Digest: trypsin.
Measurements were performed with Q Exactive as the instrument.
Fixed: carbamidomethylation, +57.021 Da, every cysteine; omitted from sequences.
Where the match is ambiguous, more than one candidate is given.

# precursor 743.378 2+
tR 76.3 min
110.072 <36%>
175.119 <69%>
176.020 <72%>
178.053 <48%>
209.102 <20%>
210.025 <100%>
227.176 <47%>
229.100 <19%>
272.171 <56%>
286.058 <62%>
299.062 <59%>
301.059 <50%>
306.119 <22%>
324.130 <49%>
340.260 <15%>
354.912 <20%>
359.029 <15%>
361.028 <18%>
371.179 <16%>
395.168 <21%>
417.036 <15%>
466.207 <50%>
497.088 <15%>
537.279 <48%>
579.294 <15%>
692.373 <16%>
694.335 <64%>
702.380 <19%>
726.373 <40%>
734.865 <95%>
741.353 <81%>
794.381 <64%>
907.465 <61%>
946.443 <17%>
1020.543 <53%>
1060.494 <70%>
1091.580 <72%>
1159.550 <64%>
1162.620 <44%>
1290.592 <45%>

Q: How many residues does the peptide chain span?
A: Peptide length = 15 residues.

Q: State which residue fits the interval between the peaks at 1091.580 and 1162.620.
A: They sit 71.040 apart, and that matches alanine (A) (residue mass 71.037).

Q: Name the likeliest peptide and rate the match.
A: GEHAALLAADGAYAR (0.99)

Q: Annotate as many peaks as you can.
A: 110.072 (H immonium), 175.119 (y1), 209.102 (internal HA), 227.176 (internal LL), 306.119 (b3-H2O), 324.130 (b3), 395.168 (b4), 466.207 (b5), 537.279 (y5), 579.294 (b6), 692.373 (b7), 734.865 (p-NH3^2), 794.381 (y8), 907.465 (y9), 1020.543 (y10), 1091.580 (y11), 1162.620 (y12)

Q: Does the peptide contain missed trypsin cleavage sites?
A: None.

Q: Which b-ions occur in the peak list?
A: b3, b4, b5, b6 and b7.